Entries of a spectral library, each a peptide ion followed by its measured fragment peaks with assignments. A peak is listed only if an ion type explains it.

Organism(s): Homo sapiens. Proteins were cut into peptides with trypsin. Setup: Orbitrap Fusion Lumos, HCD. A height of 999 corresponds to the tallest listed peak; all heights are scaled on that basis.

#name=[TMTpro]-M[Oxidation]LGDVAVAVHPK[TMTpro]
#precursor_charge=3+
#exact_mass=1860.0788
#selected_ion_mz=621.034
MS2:
110.071,270 "imm. H"
235.119,18 "int(HP)"
237.134,31 "int(VH)"
274.690,51 "y2^2"
305.215,37 "whole tag"
308.172,24 "int(AVH)"
343.220,142 "y3^2"
428.272,18 "y5^2"
451.321,146 "y1"
452.250,32 "b1"
548.373,999 "y2"
565.335,17 "b2"
599.702,156 "parent-64^3"
657.365,17 "b10^2"
667.422,34 "y3-18"
673.385,77 "b4-64"
685.432,140 "y3"
737.383,157 "b4"
772.453,42 "b5-64"
784.500,31 "y4"
836.452,90 "b5"
843.490,120 "b6-64"
855.537,55 "y5"
907.488,239 "b6"
942.558,61 "b7-64"
954.605,24 "y6"
1006.556,83 "b7"
1013.595,127 "b8-64"
1025.643,19 "y7"
1077.594,183 "b8"
1112.664,112 "b9-64"
1176.662,123 "b9"
$$$$
Confidence in the match: confident

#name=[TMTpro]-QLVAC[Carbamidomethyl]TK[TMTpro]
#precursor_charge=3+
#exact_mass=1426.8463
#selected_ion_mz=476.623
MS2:
204.080,16 "int(AC[Carbamidomethyl]-28)"
232.075,32 "int(AC[Carbamidomethyl])"
267.682,35 "y2-18^2"
276.687,22 "y2^2"
305.214,78 "whole tag"
347.697,16 "y3-18^2"
356.703,38 "y3^2"
405.278,44 "a1"
433.273,812 "b1"
451.320,370 "y1"
518.362,115 "a2"
534.357,44 "y2-18"
546.357,999 "b2"
552.368,393 "y2"
617.430,53 "a3"
645.426,348 "b3"
688.467,14 "a4"
712.398,141 "y3"
716.463,147 "b4"
765.424,12 "y4-18"
783.435,161 "y4"
$$$$
Confidence in the match: confident

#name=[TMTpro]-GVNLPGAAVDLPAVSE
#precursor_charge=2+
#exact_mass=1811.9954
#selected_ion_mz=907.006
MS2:
141.102,108 "int(PA-28)"
155.082,36 "int(PG)"
169.097,273 "int(PA)"
187.108,35 "int(VS)"
226.118,104 "int(PGA)"
235.092,67 "y2"
268.166,184 "int(LPG)"
282.181,34 "int(LPA)"
286.140,45 "int(AVD)"
297.156,93 "int(PGAA)"
334.161,40 "y3"
355.198,66 "int(PAVS)"
396.224,27 "int(PGAAV)"
397.208,24 "int(DLPA)"
461.305,65 "b2"
502.251,250 "y5"
511.251,252 "int(PGAAVD)"
575.348,277 "b3"
660.437,141 "a4"
688.431,999 "b4"
842.505,92 "b6"
885.548,35 "a7"
913.542,176 "b7"
984.579,205 "b8"
1083.647,89 "b9"
1198.674,411 "b10"
1283.763,35 "a11"
1311.758,174 "b11"
$$$$
Confidence in the match: confident

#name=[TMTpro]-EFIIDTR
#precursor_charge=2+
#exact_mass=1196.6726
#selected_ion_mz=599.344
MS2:
120.081,15 "imm. F"
158.092,24 "y1-17"
175.119,74 "y1"
258.156,15 "y2-18"
259.140,41 "y2-17"
276.166,999 "y2"
305.214,29 "whole tag"
374.166,18 "y3-17"
391.193,11 "y3"
406.262,13 "a1"
434.257,80 "b1"
553.331,14 "a2"
581.325,83 "b2"
666.414,21 "a3"
694.409,109 "b3"
764.430,38 "y6"
789.478,11 "b4-18"
807.494,43 "b4"
922.520,371 "b5"
$$$$
Confidence in the match: confident

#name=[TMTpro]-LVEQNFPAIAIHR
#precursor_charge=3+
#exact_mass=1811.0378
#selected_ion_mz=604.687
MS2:
110.072,20 "imm. H"
120.081,408 "imm. F"
141.102,62 "int(PA-28)"
169.097,94 "int(PA)"
175.119,130 "y1"
229.118,25 "int(VE)"
240.098,64 "int(EQ-18)"
243.109,46 "int(QN)"
258.109,26 "int(EQ)"
282.181,32 "int(PAI)"
295.151,56 "y2-17"
305.215,41 "whole tag"
312.178,65 "y2"
353.218,73 "int(PAIA)"
389.240,110 "y7^2"
390.304,32 "a1"
408.235,13 "y3-17"
418.299,327 "b1"
425.262,64 "y3"
466.303,22 "int(PAIAI)"
479.272,19 "y4-17"
489.373,28 "a2"
496.299,182 "y4"
517.368,505 "b2"
592.356,13 "y5-17"
609.383,169 "y5"
618.415,27 "a3"
646.410,370 "b3"
680.420,227 "y6"
746.474,26 "a4"
760.447,48 "y7-17"
774.468,261 "b4"
777.472,999 "y7"
860.516,52 "a5"
871.485,42 "b5-17"
888.511,369 "b5"
924.540,70 "y8"
1007.583,34 "a6"
1018.552,15 "b6-17"
1035.578,56 "b6"
1038.582,49 "y9"
$$$$
Confidence in the match: confident